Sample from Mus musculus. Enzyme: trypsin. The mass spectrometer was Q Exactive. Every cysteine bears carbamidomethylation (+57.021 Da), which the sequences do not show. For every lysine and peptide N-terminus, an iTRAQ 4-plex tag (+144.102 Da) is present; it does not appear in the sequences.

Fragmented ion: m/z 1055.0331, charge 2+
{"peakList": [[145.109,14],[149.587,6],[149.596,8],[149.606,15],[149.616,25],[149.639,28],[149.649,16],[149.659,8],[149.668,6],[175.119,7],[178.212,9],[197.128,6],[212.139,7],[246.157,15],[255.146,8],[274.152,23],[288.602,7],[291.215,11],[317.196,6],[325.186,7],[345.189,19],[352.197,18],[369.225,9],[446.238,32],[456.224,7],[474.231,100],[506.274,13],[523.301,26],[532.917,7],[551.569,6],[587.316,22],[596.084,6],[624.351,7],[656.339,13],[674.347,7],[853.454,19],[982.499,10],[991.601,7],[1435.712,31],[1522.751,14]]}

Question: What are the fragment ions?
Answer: y1 +R at 175.12, y3 +PP at 369.23, y5 +PG at 523.30, y6 +T at 624.35, y8 +TQ at 853.45, y9 +E at 982.50, y13 at 1435.71, y14 +S at 1522.75, b1 +E at 274.15, b2 +A at 345.19, b3 +E at 474.23, b4 +I at 587.32, b5 +S at 674.35, y2-NH3 at 255.15, y3-NH3 at 352.20, y5-NH3 at 506.27, b3-H2O at 456.22, b5-H2O at 656.34, a1 at 246.16, a2 at 317.20, a3 at 446.24, internal PV at 197.13, internal PVQ at 325.19, whole tag at 145.11

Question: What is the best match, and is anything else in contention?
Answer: EAEISPVQEETQTPGPPR, 99%

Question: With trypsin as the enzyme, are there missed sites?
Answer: The peptide contains none.

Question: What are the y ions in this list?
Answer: y1, y3, y5, y6, y8, y9, y13 and y14.